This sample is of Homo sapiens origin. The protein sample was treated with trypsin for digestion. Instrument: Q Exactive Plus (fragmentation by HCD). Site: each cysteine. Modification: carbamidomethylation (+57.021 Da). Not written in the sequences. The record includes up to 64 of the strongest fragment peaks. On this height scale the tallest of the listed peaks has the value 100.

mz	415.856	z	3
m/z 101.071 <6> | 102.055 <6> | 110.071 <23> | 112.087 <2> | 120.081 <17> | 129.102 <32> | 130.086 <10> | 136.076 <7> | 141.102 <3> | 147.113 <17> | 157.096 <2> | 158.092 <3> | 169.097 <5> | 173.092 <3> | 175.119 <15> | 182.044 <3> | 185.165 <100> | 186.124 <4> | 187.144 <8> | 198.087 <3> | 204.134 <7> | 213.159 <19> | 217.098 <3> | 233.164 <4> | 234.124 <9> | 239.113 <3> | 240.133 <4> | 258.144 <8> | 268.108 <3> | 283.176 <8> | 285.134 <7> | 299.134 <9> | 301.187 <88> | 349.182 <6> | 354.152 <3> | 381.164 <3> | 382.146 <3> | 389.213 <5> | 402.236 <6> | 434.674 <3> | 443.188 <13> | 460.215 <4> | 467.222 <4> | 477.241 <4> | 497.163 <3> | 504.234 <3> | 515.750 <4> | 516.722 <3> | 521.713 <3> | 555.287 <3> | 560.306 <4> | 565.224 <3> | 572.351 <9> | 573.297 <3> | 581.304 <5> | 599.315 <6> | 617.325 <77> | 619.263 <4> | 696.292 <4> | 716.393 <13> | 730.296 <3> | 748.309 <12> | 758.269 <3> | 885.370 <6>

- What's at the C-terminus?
  Lysine (K).

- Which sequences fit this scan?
  - VNFHEDDNQK (99%)

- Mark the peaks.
  147.113 y1, 389.213 y3, 619.263 y5, 748.309 y6, 885.370 y7, 443.188 y7^2+, 516.722 y8^2+, 129.102 y1-18, 130.086 y1-17, 258.144 y2-17, 730.296 y6-18, 434.674 y7-17^2+, 565.224 y9-17^2+, 186.124 a2, 101.071 Q immonium, 102.055 E immonium, 110.071 H immonium, 120.081 F immonium

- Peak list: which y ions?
  y1, y3, y5, y6, y7 and y8.

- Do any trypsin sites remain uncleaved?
  None were missed.